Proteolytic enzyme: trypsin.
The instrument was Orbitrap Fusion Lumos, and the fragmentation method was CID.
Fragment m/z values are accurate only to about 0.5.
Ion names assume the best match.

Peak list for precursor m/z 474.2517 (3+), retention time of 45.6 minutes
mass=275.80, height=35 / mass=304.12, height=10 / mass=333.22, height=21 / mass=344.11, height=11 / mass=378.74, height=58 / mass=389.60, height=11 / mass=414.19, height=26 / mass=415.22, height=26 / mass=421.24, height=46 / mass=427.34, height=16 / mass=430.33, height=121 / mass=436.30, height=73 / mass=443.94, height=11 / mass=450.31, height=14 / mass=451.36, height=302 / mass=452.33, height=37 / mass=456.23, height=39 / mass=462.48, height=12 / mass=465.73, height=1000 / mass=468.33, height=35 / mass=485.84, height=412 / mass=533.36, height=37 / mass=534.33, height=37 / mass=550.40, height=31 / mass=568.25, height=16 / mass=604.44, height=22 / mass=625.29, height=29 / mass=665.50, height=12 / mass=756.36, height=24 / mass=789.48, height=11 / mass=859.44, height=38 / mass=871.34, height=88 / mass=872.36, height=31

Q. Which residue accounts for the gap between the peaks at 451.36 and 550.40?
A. Gap: 99.04 | Match: valine (V) | Residue mass: 99.07

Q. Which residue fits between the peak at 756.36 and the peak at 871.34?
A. The gap amounts to 114.98; the matching residue is aspartate (D) at residue mass 115.03.

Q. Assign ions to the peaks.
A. 451.36 y1 +K(tmtpro), 550.40 y2 +V, 333.22 y3++ +D, 534.33 y7++, 568.25 b5, 625.29 b6 +G, 756.36 b7 +M, 378.74 b7++, 871.34 b8 +D, 436.30 b8++, 485.84 b9++ +V, 533.36 y2-NH3, 452.33 y1 13C, 872.36 b8 13C

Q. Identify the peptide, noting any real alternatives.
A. HESTLGMDVK(tmtpro) (confident, 99%)

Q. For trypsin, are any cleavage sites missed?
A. No, none.

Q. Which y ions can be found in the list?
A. y1, y2, y3 and y7.